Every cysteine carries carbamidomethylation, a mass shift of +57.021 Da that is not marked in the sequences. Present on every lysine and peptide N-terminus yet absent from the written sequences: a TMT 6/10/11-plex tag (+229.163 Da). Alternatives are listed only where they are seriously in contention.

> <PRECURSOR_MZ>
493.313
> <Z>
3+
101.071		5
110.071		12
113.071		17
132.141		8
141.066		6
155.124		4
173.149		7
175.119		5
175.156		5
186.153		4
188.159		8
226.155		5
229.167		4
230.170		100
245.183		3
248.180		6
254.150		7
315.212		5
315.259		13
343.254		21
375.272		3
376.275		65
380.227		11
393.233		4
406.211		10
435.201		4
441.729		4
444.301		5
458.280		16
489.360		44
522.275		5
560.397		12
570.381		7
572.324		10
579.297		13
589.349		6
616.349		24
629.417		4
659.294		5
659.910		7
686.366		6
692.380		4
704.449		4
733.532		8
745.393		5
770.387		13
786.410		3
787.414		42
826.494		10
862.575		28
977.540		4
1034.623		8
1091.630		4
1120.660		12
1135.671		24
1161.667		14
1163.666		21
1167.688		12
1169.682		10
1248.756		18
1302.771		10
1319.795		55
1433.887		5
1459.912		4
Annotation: 230.17 whole tag | 315.26 a1+ | 343.25 b1+ | 376.28 y1+ | 444.30 b2+ | 616.35 b4+ | 733.53 y2+ | 745.39 b5+ | 862.58 y3+ | 1034.62 y5+ | 1135.67 y6+
Potential peptides: {"LTGDEKK": "confident"}
Calculated monoisotopic mass: 1476.9120 Da
Backbone bonds with an ion: 5 of 6
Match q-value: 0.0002
Measured neutral mass: 1476.917 Da
Stretches of unproven order: G3-D4

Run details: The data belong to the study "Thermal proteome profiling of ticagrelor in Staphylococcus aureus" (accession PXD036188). This sample is of Staphylococcus aureus origin. The sample: tmt mix: ticagrelor doses and temperatures (2D thermal proteome profiling). Peptides were generated by digestion with trypsin. Data were collected on Q Exactive.